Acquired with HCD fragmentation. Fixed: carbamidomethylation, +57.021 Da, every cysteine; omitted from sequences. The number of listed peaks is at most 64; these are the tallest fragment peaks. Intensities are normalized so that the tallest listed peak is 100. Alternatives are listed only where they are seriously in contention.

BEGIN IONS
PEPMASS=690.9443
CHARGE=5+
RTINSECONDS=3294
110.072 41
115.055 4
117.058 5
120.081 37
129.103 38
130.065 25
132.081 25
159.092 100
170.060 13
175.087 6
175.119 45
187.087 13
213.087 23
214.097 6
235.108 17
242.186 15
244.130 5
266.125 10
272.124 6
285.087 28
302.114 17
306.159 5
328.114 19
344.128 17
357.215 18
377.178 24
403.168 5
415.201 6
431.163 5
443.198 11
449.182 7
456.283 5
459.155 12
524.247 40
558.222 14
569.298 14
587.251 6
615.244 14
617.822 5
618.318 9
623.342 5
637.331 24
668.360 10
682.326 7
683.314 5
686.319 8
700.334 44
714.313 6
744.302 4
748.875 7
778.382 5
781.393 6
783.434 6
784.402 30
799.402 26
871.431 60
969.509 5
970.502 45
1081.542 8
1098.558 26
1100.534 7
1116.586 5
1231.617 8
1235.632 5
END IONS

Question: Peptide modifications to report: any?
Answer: None.

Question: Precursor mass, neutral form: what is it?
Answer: The neutral mass is 3449.685 Da, from (m/z − 1.00728) × 5.

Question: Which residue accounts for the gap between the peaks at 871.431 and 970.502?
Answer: The gap amounts to 99.071; the matching residue is valine (V) at residue mass 99.068.

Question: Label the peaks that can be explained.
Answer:
110.072	imm. H
120.081	imm. F
159.092	imm. W
175.119	y1
213.087	int. DP
235.108	int. SF
242.186	b2
244.130	int. KD
266.125	int. HQ
302.114	int. WD
328.114	int. DPD
344.128	int. PDM
357.215	b3
377.178	y3
443.198	int. PDMV
449.182	int. WDF
459.155	int. DPDM
524.247	y4
569.298	b5
618.318	y10^2
637.331	y5
682.326	b6-H2O
683.314	b6-NH3
700.334	b6
744.302	int. PDMVWD
781.393	b7-H2O
784.402	y6
799.402	b7
871.431	y7
970.502	y8
1081.542	y9-NH3
1098.558	y9
1235.632	y10

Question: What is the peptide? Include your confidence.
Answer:
#1 LKDPDMVWDFWSLRPESLHQVSFLFSDR (secure, 99%)

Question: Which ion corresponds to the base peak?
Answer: The signal at m/z 159.092 is annotated imm. W: the immonium ion of tryptophan.